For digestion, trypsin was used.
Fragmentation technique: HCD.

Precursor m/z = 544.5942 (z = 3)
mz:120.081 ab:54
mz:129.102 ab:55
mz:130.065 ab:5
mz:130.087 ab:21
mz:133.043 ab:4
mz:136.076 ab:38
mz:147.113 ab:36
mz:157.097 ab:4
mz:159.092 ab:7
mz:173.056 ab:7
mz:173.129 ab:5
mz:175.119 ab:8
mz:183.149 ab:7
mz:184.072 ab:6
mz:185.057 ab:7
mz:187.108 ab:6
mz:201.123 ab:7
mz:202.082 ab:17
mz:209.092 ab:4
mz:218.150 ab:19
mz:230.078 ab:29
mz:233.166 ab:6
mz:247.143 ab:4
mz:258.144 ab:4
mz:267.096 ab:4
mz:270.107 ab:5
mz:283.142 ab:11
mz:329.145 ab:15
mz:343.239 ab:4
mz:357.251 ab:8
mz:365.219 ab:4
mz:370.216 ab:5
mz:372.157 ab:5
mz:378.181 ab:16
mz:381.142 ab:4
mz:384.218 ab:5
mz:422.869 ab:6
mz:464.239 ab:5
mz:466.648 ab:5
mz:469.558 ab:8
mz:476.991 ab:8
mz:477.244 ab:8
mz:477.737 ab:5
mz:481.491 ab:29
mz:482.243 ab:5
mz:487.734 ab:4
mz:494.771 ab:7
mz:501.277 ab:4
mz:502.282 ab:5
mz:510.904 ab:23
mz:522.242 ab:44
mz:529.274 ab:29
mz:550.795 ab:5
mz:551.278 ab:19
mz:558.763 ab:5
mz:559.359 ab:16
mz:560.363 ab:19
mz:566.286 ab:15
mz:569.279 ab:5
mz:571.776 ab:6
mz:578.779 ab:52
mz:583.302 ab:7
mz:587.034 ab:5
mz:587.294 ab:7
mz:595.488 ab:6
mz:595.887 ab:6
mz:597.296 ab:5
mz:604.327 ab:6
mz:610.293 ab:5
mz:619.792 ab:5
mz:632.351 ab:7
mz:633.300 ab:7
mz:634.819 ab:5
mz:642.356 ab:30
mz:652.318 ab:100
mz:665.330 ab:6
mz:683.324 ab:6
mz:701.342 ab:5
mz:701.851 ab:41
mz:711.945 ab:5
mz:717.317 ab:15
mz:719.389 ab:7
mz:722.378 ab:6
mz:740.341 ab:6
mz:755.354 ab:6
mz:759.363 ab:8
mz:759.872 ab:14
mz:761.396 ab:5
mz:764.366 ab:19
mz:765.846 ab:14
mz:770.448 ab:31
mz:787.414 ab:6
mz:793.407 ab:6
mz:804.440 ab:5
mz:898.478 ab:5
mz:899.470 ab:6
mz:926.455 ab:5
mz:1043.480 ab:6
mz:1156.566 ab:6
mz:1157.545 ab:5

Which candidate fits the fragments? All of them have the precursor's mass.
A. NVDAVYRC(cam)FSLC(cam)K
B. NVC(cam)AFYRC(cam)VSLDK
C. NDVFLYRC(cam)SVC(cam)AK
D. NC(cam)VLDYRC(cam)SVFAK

Candidate C: NDVFLYRC(cam)SVC(cam)AK.

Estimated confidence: high
Peak assignments: 652.32 -> y10++, 129.10 -> y1-H2O, 120.08 -> F immonium, 578.78 -> y9++, 522.24 -> y8++, 701.85 -> y11++, 136.08 -> Y immonium, 147.11 -> y1, 230.08 -> b2, 130.09 -> y1-NH3, 218.15 -> y2, 202.08 -> a2, 378.18 -> y3, 329.15 -> b3, 759.36 -> y12++, 477.24 -> y4, 201.12 -> y2-NH3, 187.11 -> internal SV, 1043.48 -> y8, 1156.57 -> y9, 133.04 -> C(cam) immonium, 247.14 -> internal VF